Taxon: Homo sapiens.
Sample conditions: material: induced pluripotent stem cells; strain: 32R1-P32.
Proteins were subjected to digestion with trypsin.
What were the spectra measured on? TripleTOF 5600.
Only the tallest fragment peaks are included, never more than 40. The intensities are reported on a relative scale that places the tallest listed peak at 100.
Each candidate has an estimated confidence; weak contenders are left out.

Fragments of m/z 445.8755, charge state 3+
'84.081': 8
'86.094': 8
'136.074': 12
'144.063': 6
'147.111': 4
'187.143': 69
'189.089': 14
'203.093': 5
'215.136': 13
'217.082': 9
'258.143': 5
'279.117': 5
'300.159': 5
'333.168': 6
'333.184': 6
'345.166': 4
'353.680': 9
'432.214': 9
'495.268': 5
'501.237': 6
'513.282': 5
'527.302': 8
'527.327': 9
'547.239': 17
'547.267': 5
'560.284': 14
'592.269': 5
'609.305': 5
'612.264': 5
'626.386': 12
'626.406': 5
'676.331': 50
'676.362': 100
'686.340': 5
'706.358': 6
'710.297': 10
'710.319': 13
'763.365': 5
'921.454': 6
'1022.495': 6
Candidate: DTPTSAGPNSFNK (0.99)
Modifications: none | Formula: C56H86N16O22 | Error: -4.2 ppm | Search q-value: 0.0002 | From protein: PEST proteolytic signal-containing nuclear protein (PCNP, Q8WW12) | Residues the ladder does not order: D1-T2, S5-A6, S10-N12
Fragment ions: [(147.11, "y1+"), (495.27, "y4+"), (609.31, "y5+"), (706.36, "y6+"), (353.68, "y6++"), (763.37, "y7+"), (921.45, "y9+"), (1022.50, "y10+"), (560.28, "y11++"), (217.08, "b2+"), (592.27, "y5-NH3+"), (345.17, "y6-NH3++"), (612.26, "b7-H2O+"), (189.09, "a2+"), (84.08, "imm(K-NH3)")]